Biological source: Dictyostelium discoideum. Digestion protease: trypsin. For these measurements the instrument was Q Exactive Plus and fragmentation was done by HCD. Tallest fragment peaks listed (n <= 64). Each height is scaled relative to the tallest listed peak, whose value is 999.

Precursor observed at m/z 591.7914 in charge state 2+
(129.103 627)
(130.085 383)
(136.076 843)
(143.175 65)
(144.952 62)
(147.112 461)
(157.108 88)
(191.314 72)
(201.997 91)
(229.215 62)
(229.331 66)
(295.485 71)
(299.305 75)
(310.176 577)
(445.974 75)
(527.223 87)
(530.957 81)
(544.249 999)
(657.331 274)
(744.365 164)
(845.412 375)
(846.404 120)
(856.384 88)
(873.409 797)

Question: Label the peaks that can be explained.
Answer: 147.112 y1 +K, 310.176 y2 +Y, 544.249 b5, 657.331 b6 +I, 744.365 b7 +S, 873.409 b8 +E, 129.103 y1-H2O, 130.085 y1-NH3, 527.223 b5-NH3, 856.384 b8-NH3, 845.412 a8, 136.076 imm. Y

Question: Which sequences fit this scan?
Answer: RQSGDISEYK
Confidence: very strong
Alternative assignments: n/a

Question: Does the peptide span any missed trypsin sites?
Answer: Yes: after R1 (1 in all).

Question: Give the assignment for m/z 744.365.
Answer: The ion observed at m/z 744.365 is b7. It represents the first 7 residues (RQSGDIS), charge 1+.

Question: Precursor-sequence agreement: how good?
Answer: The calculated value is m/z 591.7911, and the resulting error is +0.5 ppm.